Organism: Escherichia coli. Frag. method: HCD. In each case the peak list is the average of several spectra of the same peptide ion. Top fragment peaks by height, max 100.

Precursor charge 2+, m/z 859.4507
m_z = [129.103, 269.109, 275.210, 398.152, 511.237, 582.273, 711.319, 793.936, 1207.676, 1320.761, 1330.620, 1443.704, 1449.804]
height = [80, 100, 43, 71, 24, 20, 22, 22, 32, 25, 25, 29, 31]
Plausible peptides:
* MHELAEKNYDVIKK	secure
Modified residues: none
Explained intensity: 100%
Residues whose order the peaks leave open: K7-V11
Assigned peaks:
| m/z | ion |
|---|---|
| 129.103 | y1-H2O |
| 269.109 | b2 |
| 275.210 | y2 |
| 398.152 | b3 |
| 511.237 | b4 |
| 582.273 | b5 |
| 711.319 | b6 |
| 793.936 | y13^2 |
| 1207.676 | y10 |
| 1320.761 | y11 |
| 1330.620 | b11 |
| 1443.704 | b12 |
| 1449.804 | y12 |